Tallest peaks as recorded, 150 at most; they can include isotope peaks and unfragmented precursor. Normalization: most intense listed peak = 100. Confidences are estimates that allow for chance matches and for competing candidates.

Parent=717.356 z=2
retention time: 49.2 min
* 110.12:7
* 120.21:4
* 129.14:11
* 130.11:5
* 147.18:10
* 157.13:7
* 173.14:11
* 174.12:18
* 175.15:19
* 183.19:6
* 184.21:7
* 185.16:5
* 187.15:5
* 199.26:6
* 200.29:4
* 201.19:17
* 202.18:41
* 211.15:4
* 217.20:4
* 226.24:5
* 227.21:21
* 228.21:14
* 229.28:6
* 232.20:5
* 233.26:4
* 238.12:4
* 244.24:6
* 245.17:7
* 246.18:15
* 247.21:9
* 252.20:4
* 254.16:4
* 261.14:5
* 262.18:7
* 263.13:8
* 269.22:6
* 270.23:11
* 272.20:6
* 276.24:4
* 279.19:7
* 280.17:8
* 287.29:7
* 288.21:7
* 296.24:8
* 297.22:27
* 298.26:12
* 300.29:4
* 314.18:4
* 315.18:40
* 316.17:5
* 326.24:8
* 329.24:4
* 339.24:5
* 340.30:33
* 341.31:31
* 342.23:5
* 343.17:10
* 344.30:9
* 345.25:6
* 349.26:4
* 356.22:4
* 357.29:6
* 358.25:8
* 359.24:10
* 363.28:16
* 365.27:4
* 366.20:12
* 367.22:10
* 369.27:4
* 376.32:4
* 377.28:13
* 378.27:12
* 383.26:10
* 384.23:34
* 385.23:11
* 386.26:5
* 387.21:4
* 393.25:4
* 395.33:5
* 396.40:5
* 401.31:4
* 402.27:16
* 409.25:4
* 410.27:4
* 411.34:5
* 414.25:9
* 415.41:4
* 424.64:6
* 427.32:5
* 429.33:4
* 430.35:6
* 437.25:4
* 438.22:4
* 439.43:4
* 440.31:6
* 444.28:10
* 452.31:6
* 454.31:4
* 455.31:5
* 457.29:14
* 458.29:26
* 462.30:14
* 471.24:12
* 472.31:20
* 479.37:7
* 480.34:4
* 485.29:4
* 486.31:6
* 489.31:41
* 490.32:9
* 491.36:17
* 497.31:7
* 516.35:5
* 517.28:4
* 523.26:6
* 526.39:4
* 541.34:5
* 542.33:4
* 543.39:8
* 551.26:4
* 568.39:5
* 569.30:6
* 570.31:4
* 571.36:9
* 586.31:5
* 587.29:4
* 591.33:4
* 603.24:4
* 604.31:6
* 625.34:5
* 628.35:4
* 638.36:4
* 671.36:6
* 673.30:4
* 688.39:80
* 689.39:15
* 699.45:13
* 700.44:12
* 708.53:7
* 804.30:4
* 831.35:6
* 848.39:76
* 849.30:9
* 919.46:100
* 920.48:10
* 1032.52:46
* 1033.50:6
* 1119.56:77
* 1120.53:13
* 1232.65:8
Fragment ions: y1 (175.15), y2 (262.18), y3 (363.28), y4 (462.30), y5 (591.33), y6 (688.39), y7 (848.39), y8 (919.46), y9 (1032.52), y10 (1119.56), y11 (1232.65), b2 (202.18), b3 (315.18), b4 (402.27), b6 (586.31), y1-H2O (157.13), y2-NH3 (245.17), y4-H2O (444.28), y6-NH3 (671.36), y7-NH3 (831.35), b3-H2O (297.22), b4-H2O (384.23), b5-H2O (497.31), b6-H2O (568.39), b6-NH3 (569.30), a2 (174.12), a3 (287.29), y6 isotope (689.39), y7 isotope (849.30), y8 isotope (920.48), y9 isotope (1033.50), y10 isotope (1120.53)
Matches: {"NSLSLAC[Carbamidomethyl]PEVTSR": "high"}
Molecular formula: C58H100N18O22S; Theoretical neutral mass: 1432.6980 Da; Bonds covered: 11 of 12

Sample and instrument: Sample conditions: organism: Salmonella enterica serovar Typhimurium; material: cells; medium: M9CA medium with glucose. The peptides come from proteins digested with trypsin. The instrument was Orbitrap Fusion Lumos. Fragment m/z values are accurate only to about 0.5.